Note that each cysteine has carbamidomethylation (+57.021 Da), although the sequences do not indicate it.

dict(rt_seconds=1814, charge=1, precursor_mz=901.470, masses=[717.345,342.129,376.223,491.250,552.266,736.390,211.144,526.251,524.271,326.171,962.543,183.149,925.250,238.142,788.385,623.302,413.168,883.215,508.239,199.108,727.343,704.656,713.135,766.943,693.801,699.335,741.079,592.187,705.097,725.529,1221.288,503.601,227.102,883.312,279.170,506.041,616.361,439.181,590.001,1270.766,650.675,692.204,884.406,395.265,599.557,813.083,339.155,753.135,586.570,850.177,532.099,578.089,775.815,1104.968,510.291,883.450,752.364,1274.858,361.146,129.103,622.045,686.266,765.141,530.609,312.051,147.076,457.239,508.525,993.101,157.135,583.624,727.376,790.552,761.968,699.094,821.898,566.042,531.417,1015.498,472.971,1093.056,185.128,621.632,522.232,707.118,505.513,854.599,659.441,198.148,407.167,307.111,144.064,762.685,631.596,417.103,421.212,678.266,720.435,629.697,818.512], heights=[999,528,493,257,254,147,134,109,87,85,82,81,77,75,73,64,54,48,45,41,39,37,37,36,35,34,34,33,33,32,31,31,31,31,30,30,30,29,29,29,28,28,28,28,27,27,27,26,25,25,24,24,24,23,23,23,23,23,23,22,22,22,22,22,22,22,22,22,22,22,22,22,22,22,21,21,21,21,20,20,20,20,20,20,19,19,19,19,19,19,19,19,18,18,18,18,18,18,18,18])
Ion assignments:
y2 +IF: 279.170
y3 +P: 376.223
y4 +D: 491.250
y6 +PE: 717.345
y7 +A: 788.385
b2 +LA: 185.128
b5 +PED: 526.251
b6 +P: 623.302
b7 +I: 736.390
y6-H2O: 699.335
b5-H2O: 508.239
a2: 157.135
parent-H2O: 883.450
internal PI-CO: 183.149
internal PE-CO: 199.108
internal PI: 211.144
internal PE: 227.102
internal DPI: 326.171
internal PED: 342.129
internal APED: 413.168
internal PEDP: 439.181
internal PEDPI: 552.266
Top hit: LAPEDPIF
Match confidence: almost certain
Elemental formula: C43H64N8O13
Calculated monoisotopic mass: 900.4593 Da
Backbone bonds with an ion: 6 of 7
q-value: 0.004
Protein: Alpha-N-acetylglucosaminidase (NAGLU, P54802)
Protein's organism: Homo sapiens
Observed mass: 900.463 Da
Order taken from the database: P3-E4

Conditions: The sample was sourced from Homo sapiens. Sample details: strain: A375; material: melanoma cells; genotype: wild type; extract: MHC class I immunopeptides (mild acid elution); method: Orbitrap Astral, data dependent acquisition. The peptides were measured without protease digestion. The fragments were produced by HCD.